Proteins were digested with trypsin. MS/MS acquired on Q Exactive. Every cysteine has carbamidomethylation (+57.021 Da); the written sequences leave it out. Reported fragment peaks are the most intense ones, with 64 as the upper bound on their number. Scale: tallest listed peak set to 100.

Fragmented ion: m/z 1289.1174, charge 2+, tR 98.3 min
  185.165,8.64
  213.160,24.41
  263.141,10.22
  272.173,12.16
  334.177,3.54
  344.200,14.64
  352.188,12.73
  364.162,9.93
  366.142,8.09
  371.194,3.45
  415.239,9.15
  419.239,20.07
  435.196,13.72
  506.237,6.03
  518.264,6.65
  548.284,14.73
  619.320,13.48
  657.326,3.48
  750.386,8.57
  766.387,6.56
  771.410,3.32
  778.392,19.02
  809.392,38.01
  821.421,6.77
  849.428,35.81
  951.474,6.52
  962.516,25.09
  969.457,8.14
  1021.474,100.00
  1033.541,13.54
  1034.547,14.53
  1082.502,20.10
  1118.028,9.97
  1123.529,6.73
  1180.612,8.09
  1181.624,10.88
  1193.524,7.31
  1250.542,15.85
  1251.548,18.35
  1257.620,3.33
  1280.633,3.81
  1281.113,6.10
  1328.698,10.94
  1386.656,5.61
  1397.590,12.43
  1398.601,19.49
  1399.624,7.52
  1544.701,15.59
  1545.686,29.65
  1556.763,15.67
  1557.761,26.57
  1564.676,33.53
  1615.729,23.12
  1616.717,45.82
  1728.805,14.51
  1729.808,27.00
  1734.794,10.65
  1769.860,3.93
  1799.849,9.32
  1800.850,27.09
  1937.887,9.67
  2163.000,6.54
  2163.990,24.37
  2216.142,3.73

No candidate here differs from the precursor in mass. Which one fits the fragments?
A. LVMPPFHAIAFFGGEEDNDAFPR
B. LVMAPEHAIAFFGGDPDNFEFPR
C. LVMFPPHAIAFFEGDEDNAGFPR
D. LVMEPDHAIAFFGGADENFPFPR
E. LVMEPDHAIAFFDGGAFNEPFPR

Option B. Match counts for b and y ions: 4 for A, 21 for B, 4 for C, 7 for D and 4 for E.

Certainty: 99%
Assigned peaks: 185.17 a2, 213.16 b2, 272.17 y2, 344.20 b3, 364.16 int PEH, 415.24 b4, 419.24 y3, 435.20 int APEH, 548.28 y4, 619.32 int PEHAIA, 778.39 b7, 809.39 y6, 849.43 b8, 962.52 b9, 1021.47 y8, 1033.54 b10, 1034.55 b10 13C, 1180.61 b11, 1181.62 b11 13C, 1193.52 y10, 1250.54 y11, 1251.55 y11 13C, 1544.70 y13, 1556.76 b15, 1557.76 b15 13C, 1615.73 y14, 1728.81 y15, 1729.81 y15 13C, 1799.85 y16, 2163.00 y19